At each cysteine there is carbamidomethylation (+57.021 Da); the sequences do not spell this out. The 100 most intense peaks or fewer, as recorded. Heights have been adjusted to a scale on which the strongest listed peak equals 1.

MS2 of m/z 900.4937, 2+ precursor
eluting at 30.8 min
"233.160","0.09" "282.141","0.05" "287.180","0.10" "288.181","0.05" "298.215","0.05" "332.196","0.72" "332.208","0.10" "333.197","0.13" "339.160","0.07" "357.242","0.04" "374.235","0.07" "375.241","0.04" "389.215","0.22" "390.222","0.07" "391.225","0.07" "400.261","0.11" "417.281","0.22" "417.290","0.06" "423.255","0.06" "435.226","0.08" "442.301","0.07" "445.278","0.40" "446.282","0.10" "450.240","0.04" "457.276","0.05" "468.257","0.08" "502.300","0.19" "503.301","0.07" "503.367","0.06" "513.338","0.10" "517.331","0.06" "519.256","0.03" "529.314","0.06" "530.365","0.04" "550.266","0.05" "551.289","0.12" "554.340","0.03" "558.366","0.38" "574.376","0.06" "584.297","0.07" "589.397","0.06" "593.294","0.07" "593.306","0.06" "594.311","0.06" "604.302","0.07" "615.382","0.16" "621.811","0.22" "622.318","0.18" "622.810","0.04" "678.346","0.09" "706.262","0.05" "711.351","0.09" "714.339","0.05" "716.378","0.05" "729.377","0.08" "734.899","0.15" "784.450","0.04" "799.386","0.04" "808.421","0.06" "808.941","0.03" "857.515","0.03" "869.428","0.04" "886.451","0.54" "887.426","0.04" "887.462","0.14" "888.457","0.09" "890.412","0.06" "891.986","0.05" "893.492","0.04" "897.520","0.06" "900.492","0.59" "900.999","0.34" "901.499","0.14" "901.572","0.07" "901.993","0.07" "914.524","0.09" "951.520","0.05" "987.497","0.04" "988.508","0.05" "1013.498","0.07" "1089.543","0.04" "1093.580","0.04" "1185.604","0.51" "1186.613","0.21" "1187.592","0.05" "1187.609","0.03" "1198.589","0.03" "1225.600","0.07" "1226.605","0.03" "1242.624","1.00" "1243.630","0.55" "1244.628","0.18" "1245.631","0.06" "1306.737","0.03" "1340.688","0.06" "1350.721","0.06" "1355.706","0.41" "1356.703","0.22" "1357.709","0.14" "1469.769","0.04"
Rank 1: ALFIIGPTTPTHTGAFR - near certain
Theoretical neutral mass: 1798.9730 Da
Error: -0.1 ppm
Ions assigned: 450.240 (y4) | 551.289 (y5) | 886.451 (y8) | 987.497 (y9) | 1185.604 (y11) | 593.306 (y11++) | 1242.624 (y12) | 621.811 (y12++) | 1355.706 (y13) | 678.346 (y13++) | 734.899 (y14++) | 808.421 (y15++) | 332.196 (b3) | 445.278 (b4) | 558.366 (b5) | 615.382 (b6) | 914.524 (b9) | 1350.721 (b13) | 869.428 (y8-NH3) | 584.297 (y11-H2O++) | 1225.600 (y12-NH3) | 417.281 (a4) | 530.365 (a5) | 891.986 (p-NH3++) | 900.492 (p++) | 333.197 (b3 isotope) | 446.282 (b4 isotope) | 622.318 (y12++ isotope) | 887.462 (y8 isotope) | 900.999 (p++ isotope) | 901.499 (p++ 2nd isotope) | 901.993 (p++ 3rd isotope) | 1186.613 (y11 isotope) | 1187.609 (y11 2nd isotope) | 1226.605 (y12-NH3 isotope) | 1243.630 (y12 isotope) | 1244.628 (y12 2nd isotope) | 1245.631 (y12 3rd isotope) | 1356.703 (y13 isotope) | 1357.709 (y13 2nd isotope)

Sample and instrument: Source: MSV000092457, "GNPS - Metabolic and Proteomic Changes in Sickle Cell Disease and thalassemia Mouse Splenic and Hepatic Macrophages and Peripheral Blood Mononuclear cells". The sample analysed here came from Mus musculus. Conditions of this sample: material: spleen macrophages; health: beta-thalassemia; genotype: Hbbth3/+ (heterozygous beta1/beta2 globin deletion). Protease used: trypsin. Spectrometer: timsTOF Pro 2.